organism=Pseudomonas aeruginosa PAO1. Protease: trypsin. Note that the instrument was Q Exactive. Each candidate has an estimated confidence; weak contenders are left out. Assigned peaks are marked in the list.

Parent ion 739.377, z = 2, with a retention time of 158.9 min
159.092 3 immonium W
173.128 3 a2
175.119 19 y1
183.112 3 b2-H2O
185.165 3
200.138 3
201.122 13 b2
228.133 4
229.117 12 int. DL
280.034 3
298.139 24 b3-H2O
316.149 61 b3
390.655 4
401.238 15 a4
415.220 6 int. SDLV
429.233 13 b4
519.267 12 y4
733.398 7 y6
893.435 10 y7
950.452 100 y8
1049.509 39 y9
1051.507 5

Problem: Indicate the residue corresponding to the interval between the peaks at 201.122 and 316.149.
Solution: For a gap of 115.027, the match is aspartate (D), with residue mass 115.027.

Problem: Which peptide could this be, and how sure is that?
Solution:
* LSDLVGC(+57.02)TLSAWR [almost certain]

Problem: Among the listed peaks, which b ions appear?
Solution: b2, b3 and b4.

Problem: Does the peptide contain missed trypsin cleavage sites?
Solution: No.

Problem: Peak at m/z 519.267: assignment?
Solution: m/z 519.267 = y4; the last 4 residues (SAWR), charge 1+.

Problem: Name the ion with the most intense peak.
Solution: Peak at m/z 950.452, assigned y8: the last 8 residues (GCTLSAWR), charge 1+.